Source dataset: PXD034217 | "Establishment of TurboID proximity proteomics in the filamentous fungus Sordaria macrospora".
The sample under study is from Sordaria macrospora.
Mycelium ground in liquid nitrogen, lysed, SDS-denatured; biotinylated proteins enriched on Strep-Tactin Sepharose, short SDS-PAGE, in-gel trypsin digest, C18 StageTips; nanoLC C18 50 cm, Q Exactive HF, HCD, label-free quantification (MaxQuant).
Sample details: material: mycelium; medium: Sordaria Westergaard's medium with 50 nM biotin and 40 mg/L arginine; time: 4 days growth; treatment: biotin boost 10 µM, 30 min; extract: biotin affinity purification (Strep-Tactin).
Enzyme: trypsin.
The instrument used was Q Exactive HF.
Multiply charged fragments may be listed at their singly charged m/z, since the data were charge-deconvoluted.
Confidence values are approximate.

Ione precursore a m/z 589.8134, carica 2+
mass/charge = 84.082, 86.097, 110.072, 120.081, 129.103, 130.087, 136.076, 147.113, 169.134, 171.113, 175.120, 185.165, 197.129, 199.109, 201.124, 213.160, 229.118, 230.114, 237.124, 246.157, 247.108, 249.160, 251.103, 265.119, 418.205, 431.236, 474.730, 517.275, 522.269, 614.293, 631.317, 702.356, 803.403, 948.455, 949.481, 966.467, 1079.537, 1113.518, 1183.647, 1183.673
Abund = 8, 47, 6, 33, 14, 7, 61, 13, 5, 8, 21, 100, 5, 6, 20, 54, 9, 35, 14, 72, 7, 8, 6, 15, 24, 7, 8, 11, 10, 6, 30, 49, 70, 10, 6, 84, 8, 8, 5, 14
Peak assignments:
y1 +R 175.120
y2 +A 246.157
y4 +GD 418.205
y5 +V 517.275
y6 +N 631.317
y7 +A 702.356
y8 +T 803.403
y9 +Y 966.467
b2 +VL 213.160
y6-17 614.293
y9-18 948.455
y9-18^2 474.730
a2 185.165
int(YT-28) 237.124
int(YT-18) 247.108
int(YT) 265.119
imm. L/I 86.097
imm. Y 136.076
What it could be:
- VLYTANVGDAR, firm
Modified residues: none; Molecular formula: C51H83N15O17; Error: +2.6 ppm; Backbone bonds with an ion: 8 of 10; From protein: PPM-type phosphatase domain-containing protein (SMACR_12795, A0A8S8ZX56); Residues: 359-369; Protein's organism: Sordaria macrospora; Measured neutral mass: 1177.612 Da; Stretches of unproven order: V1-L2, G8-D9